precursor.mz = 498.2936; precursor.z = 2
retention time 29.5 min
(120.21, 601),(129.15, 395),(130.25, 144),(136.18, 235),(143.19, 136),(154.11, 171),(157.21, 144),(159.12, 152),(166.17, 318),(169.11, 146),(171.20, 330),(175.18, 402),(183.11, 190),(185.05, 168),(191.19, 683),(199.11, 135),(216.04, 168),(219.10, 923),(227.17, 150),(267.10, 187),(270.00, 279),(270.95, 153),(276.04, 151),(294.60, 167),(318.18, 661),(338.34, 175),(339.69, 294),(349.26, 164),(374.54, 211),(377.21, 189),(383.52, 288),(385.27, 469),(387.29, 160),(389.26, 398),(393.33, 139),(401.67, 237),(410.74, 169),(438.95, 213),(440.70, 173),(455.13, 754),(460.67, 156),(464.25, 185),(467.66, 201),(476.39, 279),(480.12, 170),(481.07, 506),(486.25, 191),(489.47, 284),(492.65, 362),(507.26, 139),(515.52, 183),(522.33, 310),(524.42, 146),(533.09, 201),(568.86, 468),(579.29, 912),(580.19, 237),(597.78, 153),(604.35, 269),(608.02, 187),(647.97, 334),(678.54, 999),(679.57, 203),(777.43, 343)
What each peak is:
mz,ion
175.18,y(1) +R
385.27,y(3) +PI
522.33,y(4) +H
579.29,y(5) +G
678.54,y(6) +V
339.69,y(6) 2+
777.43,y(7) +V
389.26,y(7) 2+
219.10,b(2) +AF
318.18,b(3) +V
191.19,a(2)
489.47,precursor-H2O 2+
120.21,imm. F
580.19,y(5) M+1
679.57,y(6) M+1
Ranked matches:
1) AFVVGHPIR 99%
Calculated monoisotopic mass: 994.5712 Da
Mass error: +1.4 ppm
Matched intensity: 41%
Taxon: Methylorubrum extorquens

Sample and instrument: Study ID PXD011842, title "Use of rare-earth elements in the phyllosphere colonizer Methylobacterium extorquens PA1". Sampled organism(s): Methylorubrum extorquens PA1. Recorded for this sample: strain: PA1; material: bacterial cells. Proteolysis was carried out with trypsin. The peptide ions were fragmented by HCD; the mass spectrometer was Orbitrap Fusion. Fragments were measured at unit resolution, so match them within 0.5 m/z.